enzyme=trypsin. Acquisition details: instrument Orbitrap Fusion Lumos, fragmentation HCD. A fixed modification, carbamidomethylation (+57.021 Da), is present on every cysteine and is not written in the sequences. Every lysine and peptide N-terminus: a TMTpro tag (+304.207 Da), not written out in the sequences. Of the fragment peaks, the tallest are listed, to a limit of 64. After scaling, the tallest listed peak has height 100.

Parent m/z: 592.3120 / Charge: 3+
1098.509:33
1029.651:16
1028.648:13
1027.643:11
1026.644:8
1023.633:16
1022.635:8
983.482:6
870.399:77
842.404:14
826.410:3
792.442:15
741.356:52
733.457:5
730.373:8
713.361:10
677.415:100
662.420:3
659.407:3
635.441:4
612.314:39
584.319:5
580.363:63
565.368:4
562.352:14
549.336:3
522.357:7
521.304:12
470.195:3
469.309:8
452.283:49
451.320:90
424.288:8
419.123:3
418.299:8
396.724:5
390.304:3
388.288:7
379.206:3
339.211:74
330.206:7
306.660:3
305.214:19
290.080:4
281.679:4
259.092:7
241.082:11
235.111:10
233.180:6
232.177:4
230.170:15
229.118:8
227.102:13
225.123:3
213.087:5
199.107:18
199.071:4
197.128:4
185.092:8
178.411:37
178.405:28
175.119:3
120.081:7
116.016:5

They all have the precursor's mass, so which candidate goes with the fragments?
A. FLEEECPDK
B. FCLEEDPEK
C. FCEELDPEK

C, sequence FCEELDPEK. Matched b and y ions by option: 3 for A, 10 for B and 12 for C.

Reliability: 99%
Fragment matches: 677.415 y3, 451.320 y1, 870.399 b4, 339.211 y3++, 580.363 y2, 741.356 b3, 452.283 b1, 612.314 b2, 1098.509 b6, 305.214 whole tag, 199.107 int. PE-CO, 792.442 y4, 842.404 a4, 562.352 y2-H2O, 227.102 int. PE, 241.082 int. EE-H2O, 713.361 a3, 229.118 int. LD, 185.092 int. DP-CO, 424.288 a1, 330.206 y3-H2O++, 259.092 int. EE, 120.081 imm F, 983.482 b5, 584.319 a2, 213.087 int. DP, 396.724 y4++, 281.679 y2-H2O++, 290.080 int. CE, 419.123 int. CEE, 659.407 y3-H2O